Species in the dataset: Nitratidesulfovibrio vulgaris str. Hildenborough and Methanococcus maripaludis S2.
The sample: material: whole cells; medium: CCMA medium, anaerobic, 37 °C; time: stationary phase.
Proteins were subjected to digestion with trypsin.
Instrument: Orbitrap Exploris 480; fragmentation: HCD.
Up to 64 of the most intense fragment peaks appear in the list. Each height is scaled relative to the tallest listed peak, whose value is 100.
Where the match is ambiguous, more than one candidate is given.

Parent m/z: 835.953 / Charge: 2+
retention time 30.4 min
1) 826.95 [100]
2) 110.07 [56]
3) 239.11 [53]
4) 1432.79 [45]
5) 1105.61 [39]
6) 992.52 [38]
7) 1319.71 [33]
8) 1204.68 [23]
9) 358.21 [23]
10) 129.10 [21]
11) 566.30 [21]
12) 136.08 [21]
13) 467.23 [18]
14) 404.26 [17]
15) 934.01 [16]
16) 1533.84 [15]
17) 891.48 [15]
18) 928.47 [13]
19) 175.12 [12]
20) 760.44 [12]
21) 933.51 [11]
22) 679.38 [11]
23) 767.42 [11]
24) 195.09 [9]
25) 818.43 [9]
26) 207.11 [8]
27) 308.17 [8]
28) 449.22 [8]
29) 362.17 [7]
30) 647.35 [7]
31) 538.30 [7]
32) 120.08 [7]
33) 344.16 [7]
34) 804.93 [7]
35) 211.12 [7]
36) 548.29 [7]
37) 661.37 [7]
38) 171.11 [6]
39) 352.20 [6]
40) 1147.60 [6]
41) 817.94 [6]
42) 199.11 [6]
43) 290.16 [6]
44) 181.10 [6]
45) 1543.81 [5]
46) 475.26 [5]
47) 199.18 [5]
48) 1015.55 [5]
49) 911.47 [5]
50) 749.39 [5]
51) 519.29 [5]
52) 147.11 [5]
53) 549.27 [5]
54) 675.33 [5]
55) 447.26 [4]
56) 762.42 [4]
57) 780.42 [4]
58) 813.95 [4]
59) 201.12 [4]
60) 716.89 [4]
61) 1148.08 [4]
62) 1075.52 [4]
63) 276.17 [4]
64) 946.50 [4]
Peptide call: HTIDVLTMLQDKTR, 99%
PTMs: none; Molecular formula: C71H123N21O23S; Calculated monoisotopic mass: 1669.8821 Da; Explained intensity: 68%; Bonds covered: 13 of 13; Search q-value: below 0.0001; Organism: Nitratidesulfovibrio vulgaris; Order not fixed by the main ion series: none
Fragment ions: imm(H) = 110.07, y1 = 175.12, a2 = 211.12, b2 = 239.11, y2 = 276.17, b3 = 352.20, y3 = 404.26, b4-H2O = 449.22, b4 = 467.23, y4 = 519.29, a5 = 538.30, b5-H2O = 548.29, b5 = 566.30, y5 = 647.35, b6-H2O = 661.37, b6 = 679.38, y12^2 = 716.89, y6 = 760.44, b7-H2O = 762.42, y13^2 = 767.42, p-H2O^2 = 826.95, y7 = 891.48, b8 = 911.47, y8 = 992.52, y9 = 1105.61, y10 = 1204.68, y11 = 1319.71, y12 = 1432.79, y13 = 1533.84